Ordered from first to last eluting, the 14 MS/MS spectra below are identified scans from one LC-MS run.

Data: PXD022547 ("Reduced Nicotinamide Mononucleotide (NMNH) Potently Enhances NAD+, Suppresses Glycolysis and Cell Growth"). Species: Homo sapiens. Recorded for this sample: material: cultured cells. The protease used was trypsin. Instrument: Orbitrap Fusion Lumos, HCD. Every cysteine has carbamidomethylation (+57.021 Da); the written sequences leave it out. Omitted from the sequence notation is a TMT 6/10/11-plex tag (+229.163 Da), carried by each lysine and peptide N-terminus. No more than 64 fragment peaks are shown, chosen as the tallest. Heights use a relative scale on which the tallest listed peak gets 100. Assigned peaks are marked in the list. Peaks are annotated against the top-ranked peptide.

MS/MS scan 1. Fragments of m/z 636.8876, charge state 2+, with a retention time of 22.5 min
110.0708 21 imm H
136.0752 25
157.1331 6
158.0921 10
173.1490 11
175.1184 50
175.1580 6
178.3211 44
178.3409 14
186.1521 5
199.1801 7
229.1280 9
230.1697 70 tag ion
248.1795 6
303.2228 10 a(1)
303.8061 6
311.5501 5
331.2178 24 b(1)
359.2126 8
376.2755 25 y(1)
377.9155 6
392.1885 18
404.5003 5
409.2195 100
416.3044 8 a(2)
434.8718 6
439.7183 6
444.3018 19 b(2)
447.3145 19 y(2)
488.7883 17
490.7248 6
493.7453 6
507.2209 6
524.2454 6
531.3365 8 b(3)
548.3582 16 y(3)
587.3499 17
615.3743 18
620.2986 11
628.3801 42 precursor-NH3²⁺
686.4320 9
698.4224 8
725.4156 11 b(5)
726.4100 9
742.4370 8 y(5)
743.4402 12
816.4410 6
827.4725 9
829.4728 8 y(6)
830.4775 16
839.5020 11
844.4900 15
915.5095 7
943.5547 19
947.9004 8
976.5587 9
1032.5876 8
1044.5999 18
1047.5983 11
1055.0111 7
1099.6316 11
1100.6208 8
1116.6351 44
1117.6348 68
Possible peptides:
* TLSGHTAK (near certain)

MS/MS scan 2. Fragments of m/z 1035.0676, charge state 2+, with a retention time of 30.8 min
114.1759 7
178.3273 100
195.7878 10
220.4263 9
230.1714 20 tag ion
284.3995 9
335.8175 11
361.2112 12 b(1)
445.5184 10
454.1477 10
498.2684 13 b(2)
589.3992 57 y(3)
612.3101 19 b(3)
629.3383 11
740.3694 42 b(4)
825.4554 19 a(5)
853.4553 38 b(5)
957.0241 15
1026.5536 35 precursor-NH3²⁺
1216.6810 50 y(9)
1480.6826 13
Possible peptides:
* MHNQIPQVTSDGKR (very likely)

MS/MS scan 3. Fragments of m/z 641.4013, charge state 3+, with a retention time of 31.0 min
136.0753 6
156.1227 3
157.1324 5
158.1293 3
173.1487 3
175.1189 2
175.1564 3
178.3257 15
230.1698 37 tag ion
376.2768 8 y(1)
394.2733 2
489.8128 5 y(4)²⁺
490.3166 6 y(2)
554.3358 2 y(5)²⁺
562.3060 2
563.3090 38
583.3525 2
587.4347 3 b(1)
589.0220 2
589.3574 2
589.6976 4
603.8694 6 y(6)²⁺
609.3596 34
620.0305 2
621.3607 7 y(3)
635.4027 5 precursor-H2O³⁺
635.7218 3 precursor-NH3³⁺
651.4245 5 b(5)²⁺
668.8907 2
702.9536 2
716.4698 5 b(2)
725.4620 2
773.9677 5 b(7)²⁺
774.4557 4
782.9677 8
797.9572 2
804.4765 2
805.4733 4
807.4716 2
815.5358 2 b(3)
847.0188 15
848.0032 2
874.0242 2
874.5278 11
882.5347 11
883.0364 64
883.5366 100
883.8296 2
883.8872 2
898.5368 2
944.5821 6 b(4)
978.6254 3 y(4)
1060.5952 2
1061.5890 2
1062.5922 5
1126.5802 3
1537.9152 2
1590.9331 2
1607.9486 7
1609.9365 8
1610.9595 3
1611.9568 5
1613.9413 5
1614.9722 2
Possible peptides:
* KEVEKMNK (very likely)

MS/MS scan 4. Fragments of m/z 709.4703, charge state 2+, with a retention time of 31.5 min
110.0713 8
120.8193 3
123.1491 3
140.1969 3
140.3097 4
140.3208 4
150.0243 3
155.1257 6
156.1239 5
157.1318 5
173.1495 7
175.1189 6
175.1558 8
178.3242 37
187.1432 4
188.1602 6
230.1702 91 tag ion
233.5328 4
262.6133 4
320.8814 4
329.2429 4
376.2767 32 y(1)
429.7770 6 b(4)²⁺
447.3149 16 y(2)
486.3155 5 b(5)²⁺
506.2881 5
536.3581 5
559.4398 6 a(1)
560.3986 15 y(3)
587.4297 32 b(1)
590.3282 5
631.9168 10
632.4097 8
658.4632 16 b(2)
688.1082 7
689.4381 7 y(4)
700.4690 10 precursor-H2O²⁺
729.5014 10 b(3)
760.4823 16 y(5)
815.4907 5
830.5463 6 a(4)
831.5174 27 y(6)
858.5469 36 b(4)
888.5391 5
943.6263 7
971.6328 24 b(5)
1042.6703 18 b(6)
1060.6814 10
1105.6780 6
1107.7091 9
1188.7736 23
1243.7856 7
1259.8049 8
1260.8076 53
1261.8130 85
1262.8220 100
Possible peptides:
* KAAELAK (near certain)

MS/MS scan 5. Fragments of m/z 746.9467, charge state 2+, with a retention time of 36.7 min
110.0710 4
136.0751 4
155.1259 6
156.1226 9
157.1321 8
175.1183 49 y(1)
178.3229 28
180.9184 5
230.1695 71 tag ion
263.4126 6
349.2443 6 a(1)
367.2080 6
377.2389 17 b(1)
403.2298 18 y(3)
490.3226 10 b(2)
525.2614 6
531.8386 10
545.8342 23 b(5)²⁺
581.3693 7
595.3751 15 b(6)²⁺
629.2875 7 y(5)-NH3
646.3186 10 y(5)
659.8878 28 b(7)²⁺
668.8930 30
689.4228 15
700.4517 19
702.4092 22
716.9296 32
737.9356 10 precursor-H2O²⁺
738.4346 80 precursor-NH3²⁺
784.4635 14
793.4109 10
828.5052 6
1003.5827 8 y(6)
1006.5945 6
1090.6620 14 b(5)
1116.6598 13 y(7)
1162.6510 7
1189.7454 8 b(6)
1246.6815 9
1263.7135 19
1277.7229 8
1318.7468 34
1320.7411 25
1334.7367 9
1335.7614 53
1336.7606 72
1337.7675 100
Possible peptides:
* FLKNEVER (near certain)

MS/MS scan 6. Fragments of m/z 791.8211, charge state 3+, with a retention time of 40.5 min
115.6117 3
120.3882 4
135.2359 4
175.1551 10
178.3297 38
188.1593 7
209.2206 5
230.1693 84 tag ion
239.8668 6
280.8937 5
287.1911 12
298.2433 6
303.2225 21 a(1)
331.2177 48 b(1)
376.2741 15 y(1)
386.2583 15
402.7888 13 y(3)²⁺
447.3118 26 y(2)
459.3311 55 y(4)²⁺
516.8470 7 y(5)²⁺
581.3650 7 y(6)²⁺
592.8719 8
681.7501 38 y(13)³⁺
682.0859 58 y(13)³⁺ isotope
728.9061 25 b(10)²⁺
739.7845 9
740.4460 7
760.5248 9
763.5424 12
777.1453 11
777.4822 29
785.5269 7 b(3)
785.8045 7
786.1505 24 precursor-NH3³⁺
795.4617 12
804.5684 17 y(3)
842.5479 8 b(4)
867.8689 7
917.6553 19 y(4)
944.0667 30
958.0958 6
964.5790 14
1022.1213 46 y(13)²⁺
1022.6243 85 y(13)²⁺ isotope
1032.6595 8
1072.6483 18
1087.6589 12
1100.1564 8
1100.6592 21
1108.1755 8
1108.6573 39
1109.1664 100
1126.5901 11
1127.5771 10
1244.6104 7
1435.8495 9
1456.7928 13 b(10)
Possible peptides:
* TPKGPSSVEDIKAK (near certain)

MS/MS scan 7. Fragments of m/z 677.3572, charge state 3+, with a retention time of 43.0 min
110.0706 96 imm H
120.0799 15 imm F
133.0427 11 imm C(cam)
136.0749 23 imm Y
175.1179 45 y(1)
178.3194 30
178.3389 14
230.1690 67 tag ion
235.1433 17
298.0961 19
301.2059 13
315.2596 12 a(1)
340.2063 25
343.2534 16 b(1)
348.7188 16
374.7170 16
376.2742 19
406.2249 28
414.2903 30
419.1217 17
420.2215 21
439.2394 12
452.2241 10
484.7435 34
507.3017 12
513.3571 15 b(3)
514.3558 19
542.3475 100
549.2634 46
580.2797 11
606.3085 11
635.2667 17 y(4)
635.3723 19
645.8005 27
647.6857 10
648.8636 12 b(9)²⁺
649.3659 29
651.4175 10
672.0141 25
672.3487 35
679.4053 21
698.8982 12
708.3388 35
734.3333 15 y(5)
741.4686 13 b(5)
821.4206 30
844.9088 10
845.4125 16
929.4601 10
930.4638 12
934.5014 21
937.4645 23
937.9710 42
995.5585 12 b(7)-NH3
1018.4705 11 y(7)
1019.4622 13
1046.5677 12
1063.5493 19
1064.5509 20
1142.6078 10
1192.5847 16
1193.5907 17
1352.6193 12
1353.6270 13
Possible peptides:
* IVALDRDFHVHCYR (near certain)

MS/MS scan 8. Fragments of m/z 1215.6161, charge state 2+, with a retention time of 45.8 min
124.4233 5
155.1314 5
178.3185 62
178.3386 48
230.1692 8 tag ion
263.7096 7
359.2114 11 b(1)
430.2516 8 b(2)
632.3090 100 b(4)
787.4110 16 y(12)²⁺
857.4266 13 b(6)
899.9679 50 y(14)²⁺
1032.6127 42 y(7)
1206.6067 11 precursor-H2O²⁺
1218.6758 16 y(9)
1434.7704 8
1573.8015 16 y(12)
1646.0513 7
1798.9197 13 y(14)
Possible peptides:
* EASDPQPEEADGGLKSWR (very likely)

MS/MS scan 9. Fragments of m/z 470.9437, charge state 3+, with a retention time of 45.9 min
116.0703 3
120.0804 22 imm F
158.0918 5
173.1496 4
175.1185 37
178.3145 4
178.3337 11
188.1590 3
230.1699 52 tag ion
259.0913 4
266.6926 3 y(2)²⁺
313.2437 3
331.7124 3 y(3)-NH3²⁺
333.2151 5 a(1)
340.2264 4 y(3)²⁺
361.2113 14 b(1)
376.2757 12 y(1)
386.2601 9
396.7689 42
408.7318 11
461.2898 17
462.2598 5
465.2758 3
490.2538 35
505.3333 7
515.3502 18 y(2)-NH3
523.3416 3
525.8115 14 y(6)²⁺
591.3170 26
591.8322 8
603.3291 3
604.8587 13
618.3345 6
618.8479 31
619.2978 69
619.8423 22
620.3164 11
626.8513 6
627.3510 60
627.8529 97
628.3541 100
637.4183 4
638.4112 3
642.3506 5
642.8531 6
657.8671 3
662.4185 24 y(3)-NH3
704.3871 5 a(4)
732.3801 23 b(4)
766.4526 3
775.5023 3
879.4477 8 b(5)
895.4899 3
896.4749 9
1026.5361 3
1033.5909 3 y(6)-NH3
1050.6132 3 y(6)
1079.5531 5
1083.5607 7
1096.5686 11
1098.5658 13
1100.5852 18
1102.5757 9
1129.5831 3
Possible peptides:
* MIEEFRK (very likely)
* MEIEFRK (long shot)

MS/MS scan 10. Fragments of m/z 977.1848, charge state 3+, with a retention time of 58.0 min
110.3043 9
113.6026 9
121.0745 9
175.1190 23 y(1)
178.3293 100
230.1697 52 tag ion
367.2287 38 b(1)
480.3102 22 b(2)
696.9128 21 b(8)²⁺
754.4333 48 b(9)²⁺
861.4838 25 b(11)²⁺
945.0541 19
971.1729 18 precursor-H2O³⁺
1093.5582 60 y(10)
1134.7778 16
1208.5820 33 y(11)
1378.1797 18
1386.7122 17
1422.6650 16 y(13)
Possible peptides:
* HIIENAKQDVDDEYGVSQALAR (very likely)

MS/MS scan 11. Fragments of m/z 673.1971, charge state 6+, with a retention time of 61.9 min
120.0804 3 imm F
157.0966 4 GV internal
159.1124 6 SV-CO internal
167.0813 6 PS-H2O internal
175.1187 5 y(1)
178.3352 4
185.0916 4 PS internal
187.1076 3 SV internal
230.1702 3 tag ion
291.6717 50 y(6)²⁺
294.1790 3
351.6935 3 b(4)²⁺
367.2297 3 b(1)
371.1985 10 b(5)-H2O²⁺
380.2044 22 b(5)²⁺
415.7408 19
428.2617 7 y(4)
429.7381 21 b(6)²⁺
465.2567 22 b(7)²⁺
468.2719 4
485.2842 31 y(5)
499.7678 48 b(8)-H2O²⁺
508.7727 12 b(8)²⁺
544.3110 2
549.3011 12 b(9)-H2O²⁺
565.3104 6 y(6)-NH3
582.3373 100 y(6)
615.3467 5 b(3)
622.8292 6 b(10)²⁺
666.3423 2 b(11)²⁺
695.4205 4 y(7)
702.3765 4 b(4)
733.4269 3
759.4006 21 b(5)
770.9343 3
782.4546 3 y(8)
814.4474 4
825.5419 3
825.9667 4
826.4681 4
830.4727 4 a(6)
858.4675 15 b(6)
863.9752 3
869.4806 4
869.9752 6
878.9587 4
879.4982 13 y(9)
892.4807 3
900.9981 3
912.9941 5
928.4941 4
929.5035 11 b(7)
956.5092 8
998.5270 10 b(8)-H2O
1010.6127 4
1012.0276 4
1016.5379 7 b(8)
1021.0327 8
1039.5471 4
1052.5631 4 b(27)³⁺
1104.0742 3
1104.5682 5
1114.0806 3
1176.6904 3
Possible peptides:
* HTFSGVASVESSSGEAFHVGKTPIVGQPSIPGGPVR (very likely)

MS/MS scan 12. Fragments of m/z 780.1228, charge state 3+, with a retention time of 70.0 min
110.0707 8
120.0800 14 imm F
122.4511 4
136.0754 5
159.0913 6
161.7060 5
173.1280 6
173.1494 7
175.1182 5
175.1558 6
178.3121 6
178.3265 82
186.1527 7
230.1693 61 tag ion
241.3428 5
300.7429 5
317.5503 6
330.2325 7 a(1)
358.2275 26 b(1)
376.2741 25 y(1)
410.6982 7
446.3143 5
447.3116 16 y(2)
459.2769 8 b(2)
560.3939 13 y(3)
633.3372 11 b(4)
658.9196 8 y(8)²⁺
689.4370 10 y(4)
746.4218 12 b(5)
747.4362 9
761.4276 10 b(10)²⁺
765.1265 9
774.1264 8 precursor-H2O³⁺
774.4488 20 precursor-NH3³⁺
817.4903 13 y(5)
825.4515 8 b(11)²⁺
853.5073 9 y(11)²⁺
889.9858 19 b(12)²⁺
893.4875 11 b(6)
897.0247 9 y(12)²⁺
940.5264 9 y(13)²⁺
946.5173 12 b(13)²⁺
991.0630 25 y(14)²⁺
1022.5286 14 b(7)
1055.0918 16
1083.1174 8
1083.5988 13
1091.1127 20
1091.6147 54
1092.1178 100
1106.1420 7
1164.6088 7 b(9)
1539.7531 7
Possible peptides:
* QTSSIFEAAKQELAK (near certain)

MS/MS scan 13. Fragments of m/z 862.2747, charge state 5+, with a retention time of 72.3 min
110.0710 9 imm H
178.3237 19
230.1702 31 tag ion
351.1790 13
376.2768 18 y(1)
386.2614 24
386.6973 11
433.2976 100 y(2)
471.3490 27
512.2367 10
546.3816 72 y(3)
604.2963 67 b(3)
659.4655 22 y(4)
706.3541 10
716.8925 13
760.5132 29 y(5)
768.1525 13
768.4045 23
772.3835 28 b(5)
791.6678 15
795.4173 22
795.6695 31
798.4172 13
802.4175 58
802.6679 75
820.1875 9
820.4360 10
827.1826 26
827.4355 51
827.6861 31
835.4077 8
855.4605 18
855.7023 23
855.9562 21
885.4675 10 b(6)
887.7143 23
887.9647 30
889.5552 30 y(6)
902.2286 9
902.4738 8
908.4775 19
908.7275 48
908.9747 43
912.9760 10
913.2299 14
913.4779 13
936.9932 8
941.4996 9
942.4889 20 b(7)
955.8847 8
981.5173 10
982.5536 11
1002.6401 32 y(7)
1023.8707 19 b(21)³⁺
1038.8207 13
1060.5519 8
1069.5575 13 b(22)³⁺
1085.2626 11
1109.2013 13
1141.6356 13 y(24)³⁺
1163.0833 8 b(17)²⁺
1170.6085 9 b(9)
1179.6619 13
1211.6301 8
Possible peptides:
* EMNPALGIDCLHKGTNDMKQQHVIETLIGK (near certain)

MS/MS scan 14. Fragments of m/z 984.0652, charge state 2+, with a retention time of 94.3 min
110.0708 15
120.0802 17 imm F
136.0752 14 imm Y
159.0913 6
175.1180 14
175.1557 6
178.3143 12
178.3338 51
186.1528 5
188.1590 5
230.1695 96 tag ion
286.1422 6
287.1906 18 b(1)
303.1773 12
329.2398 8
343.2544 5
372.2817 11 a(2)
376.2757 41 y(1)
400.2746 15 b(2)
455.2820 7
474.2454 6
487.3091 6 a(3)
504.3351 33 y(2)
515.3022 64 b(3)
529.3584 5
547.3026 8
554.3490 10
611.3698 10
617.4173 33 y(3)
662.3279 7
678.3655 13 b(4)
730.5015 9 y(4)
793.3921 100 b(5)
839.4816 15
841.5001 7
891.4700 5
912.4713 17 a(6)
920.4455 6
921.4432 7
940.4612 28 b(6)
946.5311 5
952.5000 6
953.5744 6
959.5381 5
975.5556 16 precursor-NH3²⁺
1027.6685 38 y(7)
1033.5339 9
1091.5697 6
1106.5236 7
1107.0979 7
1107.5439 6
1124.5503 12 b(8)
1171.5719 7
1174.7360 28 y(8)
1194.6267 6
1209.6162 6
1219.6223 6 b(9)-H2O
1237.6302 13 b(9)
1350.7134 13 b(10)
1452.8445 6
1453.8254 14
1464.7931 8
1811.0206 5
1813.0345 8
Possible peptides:
* GIDYDFPSLILQK (near certain)